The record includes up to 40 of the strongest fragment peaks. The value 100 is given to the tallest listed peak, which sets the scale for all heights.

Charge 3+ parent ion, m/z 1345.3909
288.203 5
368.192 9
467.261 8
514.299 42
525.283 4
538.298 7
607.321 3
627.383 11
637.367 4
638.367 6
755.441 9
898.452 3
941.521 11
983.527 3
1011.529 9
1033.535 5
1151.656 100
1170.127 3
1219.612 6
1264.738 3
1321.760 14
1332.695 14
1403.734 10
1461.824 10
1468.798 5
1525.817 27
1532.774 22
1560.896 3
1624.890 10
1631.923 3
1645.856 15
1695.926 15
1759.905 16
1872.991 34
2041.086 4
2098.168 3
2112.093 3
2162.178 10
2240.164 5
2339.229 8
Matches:
1. LQVEHPVTEWIAEINLPAAQVAVGM[Oxidation]GIPLWQIPEIR: about even
2. LQVEHPVTEWIAEINLPAAQVAVGM[Oxidation]GIPLWQIPELR: about even
Identified fragments (best match):
  1151.656 y9
  514.299 y4
  1872.991 b16
  1525.817 y13
  1532.774 b13
  1759.905 b15
  1645.856 b14
  1695.926 y15
  1332.695 b11
  1321.760 y11
  627.383 y5
  941.521 y7
  1403.734 b12
  1624.890 y14
  1461.824 y13-CH4SO
  2162.178 y20
  755.441 y6
  368.192 PAAQ internal
  2339.229 b21
  467.261 PAAQV internal
  538.298 PAAQVA internal
  1219.612 b10
  638.367 PLWQI internal
  1033.535 b9
  1468.798 y12
  288.203 y2
  2240.164 b20
  2041.086 b18
  525.283 PLWQ internal
  607.321 b5
  1264.738 y10
  2112.093 b19
  2098.168 y20-CH4SO
  1560.896 y14-CH4SO
  1170.127 b21++
  1631.923 y15-CH4SO

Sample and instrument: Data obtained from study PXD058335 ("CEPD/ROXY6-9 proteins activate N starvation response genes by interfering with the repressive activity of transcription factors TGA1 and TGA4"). The origin of the sample is Arabidopsis thaliana. Proteins were subjected to digestion with trypsin. Spectra from Q Exactive HF. The software merged each recognised isotope cluster into one peak at charge 1.